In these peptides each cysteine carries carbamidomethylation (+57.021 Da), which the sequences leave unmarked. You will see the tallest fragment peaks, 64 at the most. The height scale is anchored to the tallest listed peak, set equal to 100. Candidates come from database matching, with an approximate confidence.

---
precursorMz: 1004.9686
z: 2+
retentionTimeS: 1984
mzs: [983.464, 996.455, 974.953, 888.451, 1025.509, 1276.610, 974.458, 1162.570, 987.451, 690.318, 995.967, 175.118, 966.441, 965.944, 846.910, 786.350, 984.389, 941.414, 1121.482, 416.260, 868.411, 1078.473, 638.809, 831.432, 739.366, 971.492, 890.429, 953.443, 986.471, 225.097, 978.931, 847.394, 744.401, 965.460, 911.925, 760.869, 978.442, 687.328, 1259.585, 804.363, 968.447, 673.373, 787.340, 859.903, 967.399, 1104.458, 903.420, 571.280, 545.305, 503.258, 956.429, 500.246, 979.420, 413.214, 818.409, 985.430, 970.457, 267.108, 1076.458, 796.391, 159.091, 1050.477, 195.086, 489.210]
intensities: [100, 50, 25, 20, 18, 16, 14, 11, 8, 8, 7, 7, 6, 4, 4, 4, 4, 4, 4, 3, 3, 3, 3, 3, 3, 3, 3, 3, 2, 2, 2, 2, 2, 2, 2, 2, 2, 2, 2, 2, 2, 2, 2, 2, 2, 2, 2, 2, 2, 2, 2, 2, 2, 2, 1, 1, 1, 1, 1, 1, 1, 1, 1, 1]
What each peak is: immonium W (159.091), y1 (175.118), internal-HG (195.086), y3 (416.260), b5 (489.210), y4 (545.305), y11++ (638.809), y6 (744.401), y13++ (760.869), y14++ (796.391), y7 (831.432), y16-NH3++ (859.903), y16++ (868.411), y8 (888.451), y17-NH3++ (903.420), y17++ (911.925), b9-NH3 (967.399), precursor-H2O++ (995.967), precursor-NH3++ (996.455), y9 (1025.509), b10-NH3 (1104.458), b10 (1121.482), y10 (1162.570), y11-NH3 (1259.585), y11 (1276.610)
Possible sequences:
1) WSGSASR[+0.9840]NHHGSAQEQLR | 0.90
PTMs: citrullination on R7; Theoretical neutral mass: 2007.9259 Da; Mass error: -1.6 ppm; Share of listed intensity explained: 42%; Bonds covered: 13 of 17; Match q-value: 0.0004; Protein match: Filaggrin (FLG, P20930); Species: Homo sapiens; Neutral mass: 2007.923 Da

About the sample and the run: The sample under study is from Homo sapiens. Recorded for this sample: material: reconstructed human epidermis. The digesting enzyme was trypsin. Run on Q Exactive HF.